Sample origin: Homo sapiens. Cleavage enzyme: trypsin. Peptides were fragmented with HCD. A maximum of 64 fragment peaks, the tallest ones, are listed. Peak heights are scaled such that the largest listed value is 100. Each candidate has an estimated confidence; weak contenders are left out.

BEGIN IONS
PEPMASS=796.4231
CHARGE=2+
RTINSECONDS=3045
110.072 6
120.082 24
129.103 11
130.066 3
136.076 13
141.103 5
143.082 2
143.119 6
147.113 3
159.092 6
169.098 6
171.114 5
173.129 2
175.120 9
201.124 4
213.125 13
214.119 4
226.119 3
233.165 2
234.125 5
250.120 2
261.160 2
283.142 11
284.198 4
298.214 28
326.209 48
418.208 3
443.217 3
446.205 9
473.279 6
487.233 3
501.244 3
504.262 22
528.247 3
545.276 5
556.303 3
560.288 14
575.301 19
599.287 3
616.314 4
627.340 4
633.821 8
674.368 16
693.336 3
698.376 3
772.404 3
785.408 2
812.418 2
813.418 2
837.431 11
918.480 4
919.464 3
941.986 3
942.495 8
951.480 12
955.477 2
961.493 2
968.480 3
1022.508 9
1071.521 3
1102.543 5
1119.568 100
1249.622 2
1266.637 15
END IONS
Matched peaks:
175.120: y1 +R
504.262: y4 +PMT
575.301: y5 +A
674.368: y6 +V
837.431: y7 +Y
951.480: y8 +N
1022.508: y9 +A
1119.568: y10 +P
560.288: y10^2+
1266.637: y11 +F
633.821: y11^2+
213.125: b2 +[Acetyl]-LG
326.209: b3 +L
473.279: b4 +F
918.480: b8
487.233: y4-NH3
1102.543: y10-NH3
298.214: a3
141.103: internal PA-CO
143.119: internal GL-CO
169.098: internal PA
171.114: internal GL
233.165: internal LF-CO
261.160: internal LF
283.142: internal PAN
446.205: internal PANY
545.276: internal PANYV
616.314: internal PANYVA
120.082: imm(F)
136.076: imm(Y)
Top candidate: [Acetyl]-LGLFPANYVAPMTR (confidence 99%)
Elemental formula: C74H114N18O19S | Mass error: +5.5 ppm | Bonds covered: 10 of 13 | From protein: GRB2-related adapter protein 2 (GRAP2, O75791) | Residues: 317-330 | Stretches of unproven order: L1-G2, P11-T13